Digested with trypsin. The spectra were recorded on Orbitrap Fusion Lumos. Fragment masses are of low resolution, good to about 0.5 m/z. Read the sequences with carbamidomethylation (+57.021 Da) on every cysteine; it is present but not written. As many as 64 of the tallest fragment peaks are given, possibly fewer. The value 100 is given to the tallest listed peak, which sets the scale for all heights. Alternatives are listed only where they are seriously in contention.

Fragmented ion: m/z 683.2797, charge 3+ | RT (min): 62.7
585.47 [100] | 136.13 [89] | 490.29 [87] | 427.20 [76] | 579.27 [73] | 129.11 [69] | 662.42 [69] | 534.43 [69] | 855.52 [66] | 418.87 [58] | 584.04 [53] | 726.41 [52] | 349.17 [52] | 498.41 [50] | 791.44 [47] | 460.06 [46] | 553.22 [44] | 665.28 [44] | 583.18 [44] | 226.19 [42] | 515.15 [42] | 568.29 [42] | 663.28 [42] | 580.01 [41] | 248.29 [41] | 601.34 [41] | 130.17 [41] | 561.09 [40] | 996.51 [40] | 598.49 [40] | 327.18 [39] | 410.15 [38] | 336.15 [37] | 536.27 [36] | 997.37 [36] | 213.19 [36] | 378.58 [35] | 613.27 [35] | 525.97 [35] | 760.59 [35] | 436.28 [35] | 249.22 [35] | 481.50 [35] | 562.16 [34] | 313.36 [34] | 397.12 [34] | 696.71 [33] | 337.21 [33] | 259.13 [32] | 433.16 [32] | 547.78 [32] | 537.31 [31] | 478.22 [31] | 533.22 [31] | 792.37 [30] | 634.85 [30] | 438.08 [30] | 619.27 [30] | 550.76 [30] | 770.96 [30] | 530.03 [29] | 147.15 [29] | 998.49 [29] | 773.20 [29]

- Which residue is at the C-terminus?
  It is lysine (K).

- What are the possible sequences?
  KEDINDS(ph)PDVEM(ox)TESDK, 99%

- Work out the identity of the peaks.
  147.15 is y1+; 349.17 is y3+; 478.22 is y4+; 579.27 is y5+; 726.41 is y6+; 855.52 is y7+; 584.04 is y10++; 490.29 is b8++; 547.78 is b9++; 773.20 is y13-H2O++ or y13-NH3++